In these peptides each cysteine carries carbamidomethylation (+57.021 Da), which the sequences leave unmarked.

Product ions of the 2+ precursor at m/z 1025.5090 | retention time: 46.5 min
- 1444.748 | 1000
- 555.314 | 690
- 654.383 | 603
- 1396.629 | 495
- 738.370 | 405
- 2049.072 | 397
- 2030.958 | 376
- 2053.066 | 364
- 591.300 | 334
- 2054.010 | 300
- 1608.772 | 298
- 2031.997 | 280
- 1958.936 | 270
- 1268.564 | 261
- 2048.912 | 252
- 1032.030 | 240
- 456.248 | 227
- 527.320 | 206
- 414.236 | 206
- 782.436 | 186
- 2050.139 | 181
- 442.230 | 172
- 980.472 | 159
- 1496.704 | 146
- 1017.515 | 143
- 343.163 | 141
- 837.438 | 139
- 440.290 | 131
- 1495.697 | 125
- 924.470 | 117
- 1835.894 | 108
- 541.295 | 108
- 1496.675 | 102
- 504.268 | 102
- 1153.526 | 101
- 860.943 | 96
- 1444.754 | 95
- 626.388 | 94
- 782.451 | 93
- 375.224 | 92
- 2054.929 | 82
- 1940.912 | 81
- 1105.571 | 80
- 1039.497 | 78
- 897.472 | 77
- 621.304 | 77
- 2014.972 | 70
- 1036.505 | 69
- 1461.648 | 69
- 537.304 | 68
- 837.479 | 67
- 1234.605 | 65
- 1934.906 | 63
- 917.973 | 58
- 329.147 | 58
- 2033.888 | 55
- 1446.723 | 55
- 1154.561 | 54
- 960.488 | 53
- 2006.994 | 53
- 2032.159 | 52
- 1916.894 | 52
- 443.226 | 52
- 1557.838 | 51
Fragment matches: b(4) at 329.15; internal VQD at 343.16; y(3) at 375.22; a(5) at 414.24; b(5) at 442.23; internal LVQD at 456.25; y(4) at 504.27; a(6) at 527.32; b(6)-H2O at 537.30; b(6) at 555.31; y(5) at 591.30; a(7) at 626.39; b(7) at 654.38; y(6) at 738.37; b(8) at 782.44; y(7) at 837.44; b(9) at 897.47; y(8) at 924.47; y(9) at 1039.50; y(11) at 1268.56; y(12) at 1396.63; y(13) at 1495.70; y(13) iso1 at 1496.70; y(14) at 1608.77; y(17) at 1835.89
Possible peptides:
  VDGGILVQDNDSVFSEDIK (near certain)
Modifications: none
Molecular formula: C88H140N22O34
Calculated monoisotopic mass: 2048.9902 Da
Precursor error: +6.4 ppm
Share of listed intensity explained: 48%
Backbone bonds with an ion: 14 of 18
Organism: Chryseobacterium nematophagum

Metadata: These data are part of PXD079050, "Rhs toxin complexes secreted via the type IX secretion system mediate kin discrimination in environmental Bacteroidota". The sample material stems from Chryseobacterium nematophagum. Sample details: material: culture supernatant (secreted proteins); time: overnight culture; extract: TCA precipitation. Peptides were generated by digestion with trypsin. These spectra were measured on timsTOF HT.